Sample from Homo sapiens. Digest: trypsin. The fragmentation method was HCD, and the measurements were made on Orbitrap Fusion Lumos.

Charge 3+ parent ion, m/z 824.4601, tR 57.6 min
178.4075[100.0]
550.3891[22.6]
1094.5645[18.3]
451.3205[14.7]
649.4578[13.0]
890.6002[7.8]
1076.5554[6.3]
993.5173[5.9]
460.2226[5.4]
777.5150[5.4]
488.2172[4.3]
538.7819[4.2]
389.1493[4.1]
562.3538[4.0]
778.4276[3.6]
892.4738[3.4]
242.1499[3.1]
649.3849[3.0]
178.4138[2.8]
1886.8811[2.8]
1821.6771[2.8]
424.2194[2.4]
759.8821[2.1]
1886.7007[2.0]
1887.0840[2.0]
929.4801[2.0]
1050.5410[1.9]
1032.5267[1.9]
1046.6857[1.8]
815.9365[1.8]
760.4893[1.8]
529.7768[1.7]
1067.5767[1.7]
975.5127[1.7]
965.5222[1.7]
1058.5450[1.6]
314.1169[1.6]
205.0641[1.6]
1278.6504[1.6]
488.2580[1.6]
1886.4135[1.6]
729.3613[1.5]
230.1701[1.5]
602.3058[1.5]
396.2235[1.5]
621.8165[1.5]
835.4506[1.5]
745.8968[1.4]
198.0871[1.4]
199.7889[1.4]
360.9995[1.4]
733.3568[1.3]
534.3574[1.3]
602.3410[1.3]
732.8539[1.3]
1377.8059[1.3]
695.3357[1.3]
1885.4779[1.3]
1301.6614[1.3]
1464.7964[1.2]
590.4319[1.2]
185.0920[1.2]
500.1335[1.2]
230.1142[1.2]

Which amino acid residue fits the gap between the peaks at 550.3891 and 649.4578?
The gap amounts to 99.0687; the matching residue is valine (V) at residue mass 99.0684.

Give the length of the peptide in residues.
Residue count: 19.

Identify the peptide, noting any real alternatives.
* [TMTpro]-SGLSEGGTTPSM[Oxidation]GVLQVVK[TMTpro], secure

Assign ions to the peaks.
550.3891 = y2 | 1094.5645 = b9 | 451.3205 = y1 | 649.4578 = y3 | 890.6002 = y5 | 1076.5554 = b9-H2O | 993.5173 = b8 | 777.5150 = y4 | 488.2172 = int. PSM[Oxidation]GV | 389.1493 = int. PSM[Oxidation]G | 562.3538 = b3 | 778.4276 = b5 | 892.4738 = b7 | 649.3849 = b4 | 1046.6857 = y7 | 760.4893 = y4-NH3 | 975.5127 = b8-H2O | 965.5222 = a8 | 1278.6504 = b11 | 835.4506 = b6 | 534.3574 = a3 | 1377.8059 = y10

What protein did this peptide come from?
Copper homeostasis protein cutC homolog (CUTC, Q9NTM9), residues 53 to 71.

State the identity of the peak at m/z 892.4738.
m/z 892.4738 is assigned as b7, that is, the first 7 residues (SGLSEGG), charge 1+.

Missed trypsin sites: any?
There are none.

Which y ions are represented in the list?
y1, y2, y3, y4, y5, y7 and y10.